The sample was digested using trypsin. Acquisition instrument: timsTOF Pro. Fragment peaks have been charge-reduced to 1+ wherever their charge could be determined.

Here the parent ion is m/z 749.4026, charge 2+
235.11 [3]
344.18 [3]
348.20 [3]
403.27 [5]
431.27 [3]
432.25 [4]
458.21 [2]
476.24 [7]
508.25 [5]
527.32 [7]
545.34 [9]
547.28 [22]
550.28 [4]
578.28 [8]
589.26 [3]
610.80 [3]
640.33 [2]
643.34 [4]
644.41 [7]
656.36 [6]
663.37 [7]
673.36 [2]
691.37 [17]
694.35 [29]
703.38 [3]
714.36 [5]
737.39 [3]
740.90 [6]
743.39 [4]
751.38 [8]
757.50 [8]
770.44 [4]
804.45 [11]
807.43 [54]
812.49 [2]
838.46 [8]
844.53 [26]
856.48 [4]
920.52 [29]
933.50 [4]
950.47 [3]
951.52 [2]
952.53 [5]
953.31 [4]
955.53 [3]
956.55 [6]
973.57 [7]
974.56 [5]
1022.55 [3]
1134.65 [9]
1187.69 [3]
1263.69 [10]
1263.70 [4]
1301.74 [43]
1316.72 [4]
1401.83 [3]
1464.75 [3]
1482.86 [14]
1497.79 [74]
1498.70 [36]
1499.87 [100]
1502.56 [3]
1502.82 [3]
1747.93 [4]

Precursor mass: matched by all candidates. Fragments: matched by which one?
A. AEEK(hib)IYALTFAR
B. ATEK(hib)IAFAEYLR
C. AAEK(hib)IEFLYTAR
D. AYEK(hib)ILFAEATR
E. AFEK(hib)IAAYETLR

The answer is D, AYEK(hib)ILFAEATR.

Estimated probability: 90%
Fragment matches: y4 (476.24), y5 (547.28), y6 (694.35), y7 (807.43), y8 (920.52), y9 (1134.65), y10 (1263.70), b2 (235.11), b4 (578.28), b5 (691.37), b6 (804.45), b7 (951.52), b8 (1022.55), b5-H2O (673.36), b7-H2O (933.50), a4 (550.28), a5 (663.37), prec-NH3++ (740.90), prec (1497.79)